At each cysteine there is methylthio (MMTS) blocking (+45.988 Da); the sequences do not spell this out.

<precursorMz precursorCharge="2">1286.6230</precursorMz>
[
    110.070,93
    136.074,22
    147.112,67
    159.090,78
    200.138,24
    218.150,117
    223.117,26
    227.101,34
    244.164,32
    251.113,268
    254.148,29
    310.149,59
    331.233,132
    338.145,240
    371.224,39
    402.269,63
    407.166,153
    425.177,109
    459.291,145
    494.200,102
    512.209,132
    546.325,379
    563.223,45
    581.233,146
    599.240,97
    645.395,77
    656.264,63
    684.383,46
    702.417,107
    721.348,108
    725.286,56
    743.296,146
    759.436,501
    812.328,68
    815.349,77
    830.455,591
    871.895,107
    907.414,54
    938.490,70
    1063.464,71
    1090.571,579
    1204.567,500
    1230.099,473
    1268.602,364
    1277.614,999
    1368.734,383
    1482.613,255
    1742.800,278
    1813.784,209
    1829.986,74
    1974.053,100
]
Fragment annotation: 147.112 = y(1) +K, 218.150 = y(2) +A, 331.233 = y(3) +L, 402.269 = y(4) +A, 459.291 = y(5) +G, 546.325 = y(6) +S, 645.395 = y(7) +V, 702.417 = y(8) +G, 759.436 = y(9) +G, 1368.734 = y(14), 1230.099 = y(25)^2, 251.113 = b(2) +[+42.0106]-AH, 338.145 = b(3) +S, 425.177 = b(4) +S, 512.209 = b(5) +S, 599.240 = b(6) +S, 656.264 = b(7) +G, 743.296 = b(8) +S, 1482.613 = b(14), 815.349 = b(15)^2 +F, 871.895 = b(16)^2 +L, 1813.784 = b(17) +A, 907.414 = b(17)^2, 200.138 = y(2)-18, 407.166 = b(4)-18, 494.200 = b(5)-18, 581.233 = b(6)-18, 725.286 = b(8)-18, 812.328 = b(9)-18, 1204.567 = b(25)-18^2, 223.117 = a(2), 310.149 = a(3), 1277.614 = precursor-18^2, 110.070 = imm(H), 136.074 = imm(Y)
Match: [+42.0106]-AHSSSSGSSNFLYDFLAGGVSGALAK
Probability: 0.99
Chemical formula: C113H170N30O39
Calculated monoisotopic mass: 2571.2241 Da
Mass error: +2.8 ppm
Matched intensity: 72%
Cleavages seen: 21 of 25
Measured neutral mass: 2571.231 Da
Residues whose order the peaks leave open: S9-L12, Y13-D14

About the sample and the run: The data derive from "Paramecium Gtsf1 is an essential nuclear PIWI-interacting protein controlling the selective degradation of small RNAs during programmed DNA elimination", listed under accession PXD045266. The material is from Paramecium triaurelia. The sample: strain: 51; material: whole cells; time: about 1.5 h before onset of autogamy; extract: anti-FLAG immunoprecipitation. Digestion was done with trypsin. Mass spectrometer: LTQ Orbitrap Elite.